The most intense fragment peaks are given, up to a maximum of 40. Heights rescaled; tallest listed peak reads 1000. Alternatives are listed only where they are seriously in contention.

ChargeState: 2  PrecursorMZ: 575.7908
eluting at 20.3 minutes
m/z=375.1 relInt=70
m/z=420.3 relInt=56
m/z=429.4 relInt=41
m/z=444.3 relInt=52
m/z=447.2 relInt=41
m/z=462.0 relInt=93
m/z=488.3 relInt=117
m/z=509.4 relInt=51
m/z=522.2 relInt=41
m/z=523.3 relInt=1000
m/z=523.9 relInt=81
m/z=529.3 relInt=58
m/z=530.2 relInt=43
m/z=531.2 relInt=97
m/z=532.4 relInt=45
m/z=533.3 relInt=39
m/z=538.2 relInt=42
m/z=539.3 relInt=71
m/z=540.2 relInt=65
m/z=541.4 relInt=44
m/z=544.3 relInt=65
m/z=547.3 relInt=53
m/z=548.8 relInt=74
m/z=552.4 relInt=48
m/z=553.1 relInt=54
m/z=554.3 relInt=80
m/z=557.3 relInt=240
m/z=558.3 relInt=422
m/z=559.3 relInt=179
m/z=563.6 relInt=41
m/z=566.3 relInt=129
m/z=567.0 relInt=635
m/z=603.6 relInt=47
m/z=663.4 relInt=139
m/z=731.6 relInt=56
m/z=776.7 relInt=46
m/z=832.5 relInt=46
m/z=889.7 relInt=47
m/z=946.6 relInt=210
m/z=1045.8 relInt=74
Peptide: NFILDQTNVS (prob. 99%)
Theoretical neutral mass: 1149.5666 Da; Precursor error: +0.4 ppm; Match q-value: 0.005; From protein: Heterogeneous nuclear ribonucleoprotein U (Hnrnpu, Q8VEK3); Position in protein: 552-561; Measured neutral mass: 1149.567 Da; Termini: one end was not made by the enzyme; Stretches of unproven order: N1-F2, D5-Q6
Identified fragments:
m/z=375.1 relInt=70 label=b3
m/z=420.3 relInt=56 label=y4
m/z=429.4 relInt=41 label=?
m/z=444.3 relInt=52 label=?
m/z=447.2 relInt=41 label=?
m/z=462.0 relInt=93 label=?
m/z=488.3 relInt=117 label=b4
m/z=509.4 relInt=51 label=?
m/z=522.2 relInt=41 label=?
m/z=523.3 relInt=1000 label=?
m/z=523.9 relInt=81 label=?
m/z=529.3 relInt=58 label=?
m/z=530.2 relInt=43 label=?
m/z=531.2 relInt=97 label=y5-NH3
m/z=532.4 relInt=45 label=y5-NH3 isotope
m/z=533.3 relInt=39 label=?
m/z=538.2 relInt=42 label=?
m/z=539.3 relInt=71 label=?
m/z=540.2 relInt=65 label=?
m/z=541.4 relInt=44 label=?
m/z=544.3 relInt=65 label=?
m/z=547.3 relInt=53 label=?
m/z=548.8 relInt=74 label=?
m/z=552.4 relInt=48 label=?
m/z=553.1 relInt=54 label=?
m/z=554.3 relInt=80 label=?
m/z=557.3 relInt=240 label=?
m/z=558.3 relInt=422 label=?
m/z=559.3 relInt=179 label=?
m/z=563.6 relInt=41 label=?
m/z=566.3 relInt=129 label=?
m/z=567.0 relInt=635 label=p-H2O++
m/z=603.6 relInt=47 label=?
m/z=663.4 relInt=139 label=y6
m/z=731.6 relInt=56 label=b6
m/z=776.7 relInt=46 label=?
m/z=832.5 relInt=46 label=b7
m/z=889.7 relInt=47 label=y8
m/z=946.6 relInt=210 label=b8
m/z=1045.8 relInt=74 label=b9

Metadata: Species sampled: Mus musculus. Conditions of this sample: material: brain cortex; time: embryonic day 18. For digestion, trypsin was used. The instrument was Orbitrap Exploris 480, and the fragmentation method was CID. Fragments were measured at unit resolution, so match them within 0.5 m/z.